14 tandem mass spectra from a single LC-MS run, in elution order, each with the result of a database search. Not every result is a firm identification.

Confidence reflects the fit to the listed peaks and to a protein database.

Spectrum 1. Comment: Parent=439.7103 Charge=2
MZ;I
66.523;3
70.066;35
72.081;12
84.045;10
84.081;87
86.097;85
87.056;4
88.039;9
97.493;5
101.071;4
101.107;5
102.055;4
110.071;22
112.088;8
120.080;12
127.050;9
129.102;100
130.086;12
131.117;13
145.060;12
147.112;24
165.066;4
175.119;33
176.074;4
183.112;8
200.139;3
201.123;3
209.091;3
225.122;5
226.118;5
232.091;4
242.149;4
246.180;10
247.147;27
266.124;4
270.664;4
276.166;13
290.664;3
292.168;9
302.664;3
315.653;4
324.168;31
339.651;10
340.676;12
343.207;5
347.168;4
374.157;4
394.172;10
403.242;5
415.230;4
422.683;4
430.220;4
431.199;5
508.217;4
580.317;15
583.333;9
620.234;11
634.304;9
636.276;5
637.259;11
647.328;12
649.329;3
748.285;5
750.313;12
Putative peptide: KNQCETR [probable, 85%]
Mass error: -1.8 ppm | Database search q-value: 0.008 | Precursor neutral mass: 877.406 Da
Annotation:
mz,ion
175.119,y_1
276.166,y_2
508.217,y_4
636.276,y_5
750.313,y_6
226.118,b_2-NH3
101.107,a_1
343.207,a_3
431.199,prec-NH3++
84.045,imm. E-H2O
84.081,imm. K-NH3
87.056,imm. N
101.071,imm. Q
102.055,imm. E
112.088,imm. R-NH3

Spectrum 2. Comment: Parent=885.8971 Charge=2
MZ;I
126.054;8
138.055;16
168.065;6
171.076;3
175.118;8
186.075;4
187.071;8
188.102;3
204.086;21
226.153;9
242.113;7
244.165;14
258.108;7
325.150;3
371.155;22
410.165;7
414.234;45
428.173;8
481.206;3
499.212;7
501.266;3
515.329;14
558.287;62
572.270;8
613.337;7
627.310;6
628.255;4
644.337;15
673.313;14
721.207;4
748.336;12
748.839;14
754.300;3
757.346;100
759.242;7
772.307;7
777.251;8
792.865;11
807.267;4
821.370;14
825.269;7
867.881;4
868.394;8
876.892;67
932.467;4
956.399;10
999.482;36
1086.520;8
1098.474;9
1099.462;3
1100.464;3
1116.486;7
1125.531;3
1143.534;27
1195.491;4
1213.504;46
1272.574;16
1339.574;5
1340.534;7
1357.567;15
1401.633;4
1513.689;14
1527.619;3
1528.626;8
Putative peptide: EGAP(ox)GAEGSP(ox)GRDGSP(ox)GPK [likely, 75%]
Precursor neutral mass: 1769.780 Da
Annotation:
mz,ion
244.165,y_2
414.234,y_4
501.266,y_5
558.287,y_6
673.313,y_7
999.482,y_10
1086.520,y_11
1143.534,y_12
572.270,y_12++
1272.574,y_13
1513.689,y_16
757.346,y_16++
792.865,y_17++
821.370,y_18++
187.071,b_2
258.108,b_3
371.155,b_4
428.173,b_5
499.212,b_6
628.255,b_7
772.307,b_9
1098.474,b_12
1213.504,b_13
1357.567,b_15
1527.619,b_17
226.153,y_2-H2O
1125.531,y_12-H2O
748.336,y_16-H2O++
748.839,y_16-NH3++
410.165,b_5-H2O
481.206,b_6-H2O
754.300,b_9-H2O
1195.491,b_13-H2O
1340.534,b_15-NH3
876.892,prec-H2O++
171.076,internal P(ox)G
242.113,internal GAP(ox)

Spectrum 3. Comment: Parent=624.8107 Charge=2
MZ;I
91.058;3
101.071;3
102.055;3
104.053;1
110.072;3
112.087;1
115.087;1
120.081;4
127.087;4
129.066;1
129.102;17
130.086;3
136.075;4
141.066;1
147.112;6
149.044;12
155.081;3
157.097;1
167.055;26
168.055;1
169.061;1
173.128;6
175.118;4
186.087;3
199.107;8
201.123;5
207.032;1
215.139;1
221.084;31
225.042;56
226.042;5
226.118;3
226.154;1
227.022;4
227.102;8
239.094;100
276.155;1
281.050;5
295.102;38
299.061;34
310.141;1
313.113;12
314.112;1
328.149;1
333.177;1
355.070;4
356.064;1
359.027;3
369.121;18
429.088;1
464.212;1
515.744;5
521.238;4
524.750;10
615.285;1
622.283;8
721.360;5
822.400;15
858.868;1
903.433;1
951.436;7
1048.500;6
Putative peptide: ISPETVTGMGEK [confident, 99%]
Mass error: +0.1 ppm | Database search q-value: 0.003 | Precursor neutral mass: 1247.607 Da
Annotation:
mz,ion
147.112,y_1
276.155,y_2
333.177,y_3
464.212,y_4
521.238,y_5
622.283,y_6
721.360,y_7
822.400,y_8
951.436,y_9
1048.500,y_10
524.750,y_10++
201.123,b_2
129.102,y_1-H2O
130.086,y_1-NH3
515.744,y_10-H2O++
173.128,a_2
102.055,imm. E
104.053,imm. M

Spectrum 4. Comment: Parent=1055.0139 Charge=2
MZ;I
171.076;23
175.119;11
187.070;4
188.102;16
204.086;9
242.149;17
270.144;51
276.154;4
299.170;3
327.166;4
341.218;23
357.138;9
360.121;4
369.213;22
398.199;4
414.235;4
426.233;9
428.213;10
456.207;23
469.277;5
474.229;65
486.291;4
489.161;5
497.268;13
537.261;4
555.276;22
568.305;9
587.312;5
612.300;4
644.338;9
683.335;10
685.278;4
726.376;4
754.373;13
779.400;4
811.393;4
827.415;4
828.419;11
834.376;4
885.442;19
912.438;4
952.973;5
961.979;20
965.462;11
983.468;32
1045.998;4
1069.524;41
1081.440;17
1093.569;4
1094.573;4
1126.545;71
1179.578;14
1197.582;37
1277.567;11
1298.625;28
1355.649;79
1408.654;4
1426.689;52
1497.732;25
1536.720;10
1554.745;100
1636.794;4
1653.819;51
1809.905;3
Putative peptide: GEP(ox)GVVGAAGTAGPSGPSGLP(ox)GER [likely, 75%]
Precursor neutral mass: 2108.013 Da
Annotation:
mz,ion
175.119,y_1
474.229,y_4
587.312,y_5
644.338,y_6
828.419,y_8
885.442,y_9
1069.524,y_11
1126.545,y_12
1197.582,y_13
1298.625,y_14
1355.649,y_15
1426.689,y_16
1497.732,y_17
1554.745,y_18
1653.819,y_19
827.415,y_19++
1809.905,y_21
961.979,y_22++
187.070,b_2
357.138,b_4
456.207,b_5
555.276,b_6
612.300,b_7
683.335,b_8
754.373,b_9
811.393,b_10
912.438,b_11
983.468,b_12
1179.578,y_13-H2O
1636.794,y_19-NH3
952.973,y_22-H2O++
537.261,b_6-H2O
965.462,b_12-H2O
428.213,a_5
726.376,a_9
1045.998,prec-H2O++
171.076,internal P(ox)G
270.144,internal P(ox)GV
299.170,internal VGAA
327.166,internal TAGP
369.213,internal P(ox)GVV
426.233,internal P(ox)GVVG
497.268,internal P(ox)GVVGA

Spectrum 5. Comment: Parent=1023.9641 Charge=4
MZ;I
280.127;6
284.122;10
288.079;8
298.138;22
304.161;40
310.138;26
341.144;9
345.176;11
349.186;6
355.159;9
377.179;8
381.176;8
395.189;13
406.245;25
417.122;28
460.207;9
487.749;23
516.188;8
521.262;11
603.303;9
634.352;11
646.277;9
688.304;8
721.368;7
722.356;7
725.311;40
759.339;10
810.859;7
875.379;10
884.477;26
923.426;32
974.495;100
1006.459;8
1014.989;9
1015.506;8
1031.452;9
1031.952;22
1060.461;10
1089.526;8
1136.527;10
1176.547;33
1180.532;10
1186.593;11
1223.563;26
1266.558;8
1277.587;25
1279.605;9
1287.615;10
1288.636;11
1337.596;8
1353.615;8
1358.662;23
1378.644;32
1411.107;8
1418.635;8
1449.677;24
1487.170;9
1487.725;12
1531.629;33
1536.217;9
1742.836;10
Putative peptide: EPAPPN(deam)GSAAEPPAEAGSREENQAGPEATTSDPQDLDMKK with an M+2 precursor [likely, 65%] / EPAPPNGSAAEPPAEAGSREEN(deam)QAGPEATTSDPQDLDMKK with an M+2 precursor [unlikely, 20%] / EPAPPNGSAAEPPAEAGSREENQ(deam)AGPEATTSDPQDLDMKK with an M+2 precursor [unlikely, 5%]
Precursor neutral mass: 4091.827 Da (M+2 peak)
Annotation under the best match:
mz,ion
406.245,y_3
634.352,y_5
974.495,y_8
487.749,y_8++
1089.526,y_9
1176.547,y_10
1277.587,y_11
1378.644,y_12
1449.677,y_13
298.138,b_3
395.189,b_4
280.127,b_3-H2O
377.179,b_4-H2O
646.277,b_7-H2O
875.379,b_10-H2O
284.122,internal GPE
310.138,internal PPN(deam)
341.144,internal DPQ
355.159,internal AGPE
381.176,internal APPN(deam)

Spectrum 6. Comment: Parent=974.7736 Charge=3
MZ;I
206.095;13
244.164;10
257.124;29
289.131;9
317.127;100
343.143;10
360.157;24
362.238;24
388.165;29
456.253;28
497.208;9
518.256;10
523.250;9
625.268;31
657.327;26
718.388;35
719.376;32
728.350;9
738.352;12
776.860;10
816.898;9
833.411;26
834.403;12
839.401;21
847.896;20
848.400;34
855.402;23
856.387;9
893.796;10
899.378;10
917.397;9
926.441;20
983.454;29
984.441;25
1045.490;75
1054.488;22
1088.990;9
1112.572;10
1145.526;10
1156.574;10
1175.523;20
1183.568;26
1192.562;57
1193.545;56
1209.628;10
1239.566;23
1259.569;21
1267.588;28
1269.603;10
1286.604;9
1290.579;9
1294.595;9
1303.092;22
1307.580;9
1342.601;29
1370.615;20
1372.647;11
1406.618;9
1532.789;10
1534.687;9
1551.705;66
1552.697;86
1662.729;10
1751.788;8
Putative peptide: MGQAGSTISNSHAQPFDFPDDNQNSKK with an M+1 precursor [possible, 55%] / MGQAGSTISNSHAQ(deam)PFDFPDDNQNSKK [unlikely, 5%]
A deamidated peptide is hard to tell from a heavier isotope of the unmodified one.
Precursor neutral mass: 2921.299 Da (M+1 peak)
Annotation under the best match:
mz,ion
362.238,y_3
718.388,y_6
833.411,y_7
1045.490,y_9
523.250,y_9++
1192.562,y_10
1307.580,y_11
1551.705,y_13
1267.588,y_23++
1303.092,y_24++
317.127,b_3
388.165,b_4
1370.615,b_14
1175.523,y_10-NH3
1290.579,y_11-NH3
1534.687,y_13-NH3
1662.729,y_14-NH3
1294.595,y_24-NH3++
728.350,b_8-H2O
856.387,b_17-H2O++
289.131,a_3
257.124,internal GQA
360.157,internal PFD
1552.697,y_13 isotope

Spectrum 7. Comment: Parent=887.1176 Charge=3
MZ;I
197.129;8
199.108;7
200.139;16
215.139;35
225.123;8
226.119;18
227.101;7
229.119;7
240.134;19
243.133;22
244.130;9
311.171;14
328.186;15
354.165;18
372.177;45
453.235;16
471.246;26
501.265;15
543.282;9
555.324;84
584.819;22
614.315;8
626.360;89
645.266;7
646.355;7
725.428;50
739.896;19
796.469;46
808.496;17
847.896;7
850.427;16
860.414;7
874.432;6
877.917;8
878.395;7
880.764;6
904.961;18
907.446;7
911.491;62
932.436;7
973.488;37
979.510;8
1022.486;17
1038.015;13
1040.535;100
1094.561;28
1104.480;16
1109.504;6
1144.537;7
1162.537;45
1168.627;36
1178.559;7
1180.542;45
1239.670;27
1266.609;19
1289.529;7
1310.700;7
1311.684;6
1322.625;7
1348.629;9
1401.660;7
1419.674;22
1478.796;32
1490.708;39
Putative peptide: EIEVLEHGDSAPAAAKEN(deam)AVAPSPVR with an M+1 precursor [probable, 90%]
Precursor neutral mass: 2658.331 Da (M+1 peak)
Annotation:
mz,ion
555.324,y_5
626.360,y_6
725.428,y_7
796.469,y_8
911.491,y_9
1040.535,y_10
1168.627,y_11
584.819,y_11++
1239.670,y_12
1310.700,y_13
1478.796,y_15
739.896,y_15++
904.961,y_19++
973.488,y_20++
1038.015,y_21++
1094.561,y_22++
243.133,b_2
372.177,b_3
471.246,b_4
850.427,b_7
907.446,b_8
1022.486,b_9
1109.504,b_10
1180.542,b_11
1348.629,b_13
1419.674,b_14
1490.708,b_15
874.432,b_17++
1144.537,b_23++
225.123,b_2-H2O
354.165,b_3-H2O
453.235,b_4-H2O
1162.537,b_11-H2O
1401.660,b_14-H2O
215.139,a_2
880.764,prec-H2O+++
197.129,internal PV
200.139,internal AK
229.119,internal EV
240.134,internal APA
311.171,internal APAA

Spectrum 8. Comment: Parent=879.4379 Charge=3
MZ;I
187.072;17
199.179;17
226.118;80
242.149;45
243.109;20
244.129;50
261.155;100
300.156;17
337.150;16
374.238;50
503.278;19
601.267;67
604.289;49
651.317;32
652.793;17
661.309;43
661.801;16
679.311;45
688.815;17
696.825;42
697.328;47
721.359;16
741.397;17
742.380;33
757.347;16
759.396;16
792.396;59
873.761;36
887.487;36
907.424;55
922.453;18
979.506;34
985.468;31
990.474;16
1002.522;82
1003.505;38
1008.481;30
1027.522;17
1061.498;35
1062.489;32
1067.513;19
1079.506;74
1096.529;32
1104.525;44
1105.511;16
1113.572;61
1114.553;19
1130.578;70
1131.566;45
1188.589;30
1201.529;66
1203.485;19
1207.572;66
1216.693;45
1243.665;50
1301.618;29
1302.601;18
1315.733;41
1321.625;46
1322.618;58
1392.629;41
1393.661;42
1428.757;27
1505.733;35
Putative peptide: ADLQNHLDTAQNALQDKQQELNK with an M+1 precursor [probable, 90%]
Precursor neutral mass: 2635.292 Da (M+1 peak)
Annotation:
mz,ion
261.155,y_2
374.238,y_3
503.278,y_4
759.396,y_6
887.487,y_7
1002.522,y_8
1130.578,y_9
1243.665,y_10
1428.757,y_12
922.453,y_16++
187.072,b_2
300.156,b_3
679.311,b_6
792.396,b_7
907.424,b_8
1008.481,b_9
1079.506,b_10
1207.572,b_11
604.289,b_11++
1321.625,b_12
661.309,b_12++
1392.629,b_13
696.825,b_13++
1505.733,b_14
244.129,y_2-NH3
741.397,y_6-H2O
742.380,y_6-NH3
1113.572,y_9-NH3
990.474,b_9-H2O
1061.498,b_10-H2O
1062.489,b_10-NH3
652.793,b_12-NH3++
651.317,a_6
242.149,internal LQ
243.109,internal QN
697.328,b_13++ isotope
1322.618,b_12 isotope

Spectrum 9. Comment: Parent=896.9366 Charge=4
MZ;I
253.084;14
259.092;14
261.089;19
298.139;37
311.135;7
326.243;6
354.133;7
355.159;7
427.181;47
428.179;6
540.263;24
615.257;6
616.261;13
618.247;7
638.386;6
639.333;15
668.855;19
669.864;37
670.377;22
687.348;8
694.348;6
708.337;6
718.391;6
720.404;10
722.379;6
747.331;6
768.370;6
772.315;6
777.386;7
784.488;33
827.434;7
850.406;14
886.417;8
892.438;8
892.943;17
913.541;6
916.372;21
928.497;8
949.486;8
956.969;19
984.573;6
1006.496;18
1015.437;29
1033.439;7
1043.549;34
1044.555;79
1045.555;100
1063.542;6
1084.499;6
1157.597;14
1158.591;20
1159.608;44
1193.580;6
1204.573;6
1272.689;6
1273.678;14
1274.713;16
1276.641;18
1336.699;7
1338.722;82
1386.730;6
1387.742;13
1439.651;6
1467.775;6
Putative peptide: MEVEETAGSVPAEELVEMNAEPQEAEPAKELVK with an M+1 precursor [probable, 90%]
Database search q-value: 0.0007 | Precursor neutral mass: 3583.717 Da (M+1 peak)
Annotation:
mz,ion
784.488,y_7
913.541,y_8
984.573,y_9
1338.722,y_12
669.864,y_12++
1467.775,y_13
892.438,y_16++
956.969,y_17++
1006.496,y_18++
261.089,b_2
618.247,b_5
1033.439,b_10
772.315,b_7-H2O
916.372,b_9-H2O
1015.437,b_10-H2O
298.139,internal PAE
355.159,internal EPQ
427.181,internal PAEE
540.263,internal PAEEL
638.386,internal PAKELV
639.333,internal PAEELV
892.943,y_16++ isotope

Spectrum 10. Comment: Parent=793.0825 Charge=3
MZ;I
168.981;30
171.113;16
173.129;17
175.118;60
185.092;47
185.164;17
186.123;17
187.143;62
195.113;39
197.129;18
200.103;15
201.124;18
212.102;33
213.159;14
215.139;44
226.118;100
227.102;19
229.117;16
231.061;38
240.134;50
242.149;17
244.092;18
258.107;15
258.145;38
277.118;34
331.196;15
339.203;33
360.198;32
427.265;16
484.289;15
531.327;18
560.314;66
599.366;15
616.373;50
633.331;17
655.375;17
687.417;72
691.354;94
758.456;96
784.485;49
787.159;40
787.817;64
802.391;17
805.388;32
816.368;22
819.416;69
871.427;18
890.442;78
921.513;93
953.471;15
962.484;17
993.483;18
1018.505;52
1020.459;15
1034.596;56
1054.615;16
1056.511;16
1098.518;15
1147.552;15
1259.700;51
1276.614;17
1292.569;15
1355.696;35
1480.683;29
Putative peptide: IGKQEVIKGFEEGAAQMSLGQR with an M+1 precursor [confident, 99%]
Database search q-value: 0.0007 | Precursor neutral mass: 2376.226 Da (M+1 peak)
Annotation:
mz,ion
175.118,y_1
360.198,y_3
560.314,y_5
691.354,y_6
819.416,y_7
890.442,y_8
1018.505,y_10
1147.552,y_11
1480.683,y_14
171.113,b_2
427.265,b_4
655.375,b_6
802.391,y_7-NH3
200.103,internal GAA
240.134,internal SLG-H2O
258.107,internal EGA
258.145,internal SLG

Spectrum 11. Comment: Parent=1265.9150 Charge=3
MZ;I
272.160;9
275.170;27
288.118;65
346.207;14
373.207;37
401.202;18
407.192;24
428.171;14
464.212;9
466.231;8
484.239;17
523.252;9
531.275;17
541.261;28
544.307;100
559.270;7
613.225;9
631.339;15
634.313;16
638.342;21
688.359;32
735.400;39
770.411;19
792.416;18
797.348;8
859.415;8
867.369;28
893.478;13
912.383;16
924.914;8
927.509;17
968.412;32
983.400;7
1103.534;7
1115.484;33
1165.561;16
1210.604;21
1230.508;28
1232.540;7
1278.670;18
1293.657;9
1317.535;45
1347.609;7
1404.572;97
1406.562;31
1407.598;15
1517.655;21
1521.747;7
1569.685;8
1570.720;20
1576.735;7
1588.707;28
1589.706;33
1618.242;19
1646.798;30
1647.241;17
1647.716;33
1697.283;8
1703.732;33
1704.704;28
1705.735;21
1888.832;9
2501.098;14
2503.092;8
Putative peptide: TEGITGPPPDSLKPMGPDDAIDALSSDFTC(cam)GSPTAAGK with a sodium ion in place of a proton (+21.982 Da) (unlocalised) [possible, 40%]
Precursor neutral mass: 3794.723 Da
Annotation:
mz,ion
275.170,y_3
346.207,y_4
544.307,y_6
631.339,y_7
688.359,y_8
1570.720,y_31++
288.118,b_3
401.202,b_4
559.270,b_6
1165.561,b_12
1293.657,b_13
1521.747,b_15
484.239,b_5-H2O
541.261,b_6-H2O
373.207,a_4
531.275,a_6
272.160,internal GIT
407.192,internal PPPD
613.225,internal PMGPDD

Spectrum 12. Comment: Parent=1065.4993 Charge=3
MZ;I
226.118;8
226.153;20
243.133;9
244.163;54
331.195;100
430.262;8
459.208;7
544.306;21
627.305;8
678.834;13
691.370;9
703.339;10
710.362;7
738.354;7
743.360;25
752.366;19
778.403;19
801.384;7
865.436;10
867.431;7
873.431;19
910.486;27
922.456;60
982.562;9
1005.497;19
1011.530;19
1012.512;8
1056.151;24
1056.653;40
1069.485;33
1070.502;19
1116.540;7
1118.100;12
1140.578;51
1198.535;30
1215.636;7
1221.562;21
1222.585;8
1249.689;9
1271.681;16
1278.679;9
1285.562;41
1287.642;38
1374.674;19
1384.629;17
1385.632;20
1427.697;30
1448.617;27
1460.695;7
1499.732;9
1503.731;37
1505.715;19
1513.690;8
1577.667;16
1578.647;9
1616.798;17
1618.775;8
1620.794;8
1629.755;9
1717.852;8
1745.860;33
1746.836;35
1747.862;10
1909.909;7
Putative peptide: TPLVDRDLTEFSELEYSEM(ox)GSSFNVSPK with an M+1 precursor [confident, 99%]
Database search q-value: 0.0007 | Precursor neutral mass: 3193.476 Da (M+1 peak)
Annotation:
mz,ion
244.163,y_2
331.195,y_3
430.262,y_4
544.306,y_5
691.370,y_6
778.403,y_7
865.436,y_8
922.456,y_9
1069.485,y_10
1198.535,y_11
1285.562,y_12
1448.617,y_13
1577.667,y_14
910.486,b_8
1011.530,b_9
1140.578,b_10
1287.642,b_11
1374.674,b_12
1503.731,b_13
752.366,b_13++
1616.798,b_14
1745.860,b_15
873.431,b_15++
226.153,y_2-H2O
1005.497,y_10-CH4SO
1221.562,y_12-CH4SO
1384.629,y_13-CH4SO
678.834,b_12-H2O++
743.360,b_13-H2O++
1717.852,a_15
243.133,internal EL
459.208,internal DLTE
1385.632,y_13-CH4SO isotope

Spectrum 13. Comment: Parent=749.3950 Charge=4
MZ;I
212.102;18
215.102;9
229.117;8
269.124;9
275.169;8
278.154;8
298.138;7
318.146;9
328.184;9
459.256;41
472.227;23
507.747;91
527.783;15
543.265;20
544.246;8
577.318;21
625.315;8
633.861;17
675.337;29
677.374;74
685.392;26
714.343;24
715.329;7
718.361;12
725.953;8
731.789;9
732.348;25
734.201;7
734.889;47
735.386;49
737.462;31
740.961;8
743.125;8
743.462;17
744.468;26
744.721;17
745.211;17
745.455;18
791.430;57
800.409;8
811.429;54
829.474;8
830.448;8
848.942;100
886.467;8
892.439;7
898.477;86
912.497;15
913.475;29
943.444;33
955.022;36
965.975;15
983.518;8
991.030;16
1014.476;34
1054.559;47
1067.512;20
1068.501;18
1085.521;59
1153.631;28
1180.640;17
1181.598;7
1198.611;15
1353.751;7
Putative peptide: TPESFLGPNAALVDLDSLVSRPGPTPSGAK with an M+1 precursor [confident, 98%]
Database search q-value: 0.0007 | Precursor neutral mass: 2993.551 Da (M+1 peak)
Annotation:
mz,ion
275.169,y_3
459.256,y_5
811.429,y_9
1054.559,y_11
527.783,y_11++
1153.631,y_12
577.318,y_12++
633.861,y_13++
1353.751,y_14
677.374,y_14++
734.889,y_15++
791.430,y_16++
848.942,y_17++
898.477,y_18++
955.022,y_19++
675.337,b_6
732.348,b_7
943.444,b_9
1014.476,b_10
1085.521,b_11
1198.611,b_12
544.246,b_5-H2O
714.343,b_7-H2O
1067.512,b_11-H2O
1068.501,b_11-NH3
212.102,internal PN
215.102,internal VD
229.117,internal DL
269.124,internal GPN
328.184,internal LVD
735.386,y_15++ isotope

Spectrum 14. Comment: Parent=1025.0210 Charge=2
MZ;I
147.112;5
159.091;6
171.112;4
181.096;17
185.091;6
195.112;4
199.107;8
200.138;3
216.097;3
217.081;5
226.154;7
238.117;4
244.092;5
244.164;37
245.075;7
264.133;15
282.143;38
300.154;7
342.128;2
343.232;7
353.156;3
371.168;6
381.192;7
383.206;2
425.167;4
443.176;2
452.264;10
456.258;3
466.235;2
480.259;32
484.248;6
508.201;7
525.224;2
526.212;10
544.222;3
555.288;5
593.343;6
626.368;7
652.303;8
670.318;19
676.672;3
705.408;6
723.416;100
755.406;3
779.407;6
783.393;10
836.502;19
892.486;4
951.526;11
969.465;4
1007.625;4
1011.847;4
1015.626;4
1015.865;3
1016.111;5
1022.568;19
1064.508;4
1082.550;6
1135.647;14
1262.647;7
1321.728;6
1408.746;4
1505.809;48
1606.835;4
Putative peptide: N(deam)EPTTPSWLADIPPWVPK [probable, 95%]
Mass error: +1.0 ppm | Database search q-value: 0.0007 | Precursor neutral mass: 2048.027 Da
Annotation:
mz,ion
147.112,y_1
244.164,y_2
343.232,y_3
626.368,y_5
723.416,y_6
836.502,y_7
951.526,y_8
1022.568,y_9
1135.647,y_10
1321.728,y_11
1408.746,y_12
1505.809,y_13
245.075,b_2
342.128,b_3
443.176,b_4
544.222,b_5
226.154,y_2-H2O
425.167,b_4-H2O
526.212,b_5-H2O
217.081,a_2
171.112,internal PT-CO
181.096,internal PT-H2O
185.091,internal PS
195.112,internal PP
199.107,internal PT
282.143,internal PTT-H2O
300.154,internal PTT
371.168,internal PSW
381.192,internal PPW
383.206,internal PWV
480.259,internal PPWV
555.288,internal PSWLA
670.318,internal PTTPSW
159.091,imm. W

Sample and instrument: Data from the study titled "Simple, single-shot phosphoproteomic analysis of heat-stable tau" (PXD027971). The study's record names Macaca mulatta and Rattus norvegicus. Sample details: material: dorsolateral prefrontal cortex; time: 19.5 years of age; age group: aged, low tau phosphorylation; extract: heat-stable fraction, total lysate (unenriched). The proteins underwent trypsin digestion. Acquisition instrument: Q Exactive.